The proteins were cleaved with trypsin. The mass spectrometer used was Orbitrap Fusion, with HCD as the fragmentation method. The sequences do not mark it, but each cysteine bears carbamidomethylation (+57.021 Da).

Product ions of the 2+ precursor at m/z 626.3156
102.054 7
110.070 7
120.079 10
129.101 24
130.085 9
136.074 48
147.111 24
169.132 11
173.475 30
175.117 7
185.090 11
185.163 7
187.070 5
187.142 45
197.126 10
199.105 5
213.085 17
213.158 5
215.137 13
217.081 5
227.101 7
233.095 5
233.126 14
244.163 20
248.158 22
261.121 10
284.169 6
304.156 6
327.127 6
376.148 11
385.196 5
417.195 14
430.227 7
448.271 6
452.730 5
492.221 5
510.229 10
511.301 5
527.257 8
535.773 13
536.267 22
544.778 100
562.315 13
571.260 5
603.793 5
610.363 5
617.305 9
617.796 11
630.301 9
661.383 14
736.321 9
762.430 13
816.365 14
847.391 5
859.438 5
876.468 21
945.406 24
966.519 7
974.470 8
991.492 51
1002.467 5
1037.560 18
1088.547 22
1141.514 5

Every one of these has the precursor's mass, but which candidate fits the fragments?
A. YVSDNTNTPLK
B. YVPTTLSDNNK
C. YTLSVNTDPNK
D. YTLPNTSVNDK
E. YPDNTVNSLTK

Final answer: E, YPDNTVNSLTK.

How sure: confident, 99%
Interpreted peaks: 129.101 is y1-H2O, 130.085 is y1-NH3, 136.074 is imm Y, 147.111 is y1, 185.090 is internal-PD-CO, 187.142 is internal-LT-CO, 197.126 is internal-LT-H2O, 213.085 is internal-PD, 215.137 is internal-LT, 233.126 is a2, 248.158 is y2, 261.121 is b2, 327.127 is internal-PDN, 376.148 is b3, 430.227 is y8-NH3²⁺, 448.271 is y4, 535.773 is y10-H2O²⁺, 536.267 is y10-NH3²⁺, 544.778 is y10²⁺, 562.315 is y5, 617.305 is p-H2O²⁺, 617.796 is p-NH3²⁺, 661.383 is y6, 762.430 is y7, 859.438 is y8-NH3, 876.468 is y8, 974.470 is y9-NH3, 991.492 is y9, 1088.547 is y10
Looks chimeric with: SM(ox)KFPEPVEGEAEGEPK, 3+, precursor 626.29. Ions: 244.163 is y2, 510.229 is b4, 630.301 is y6, 816.365 is y8, 945.406 is y9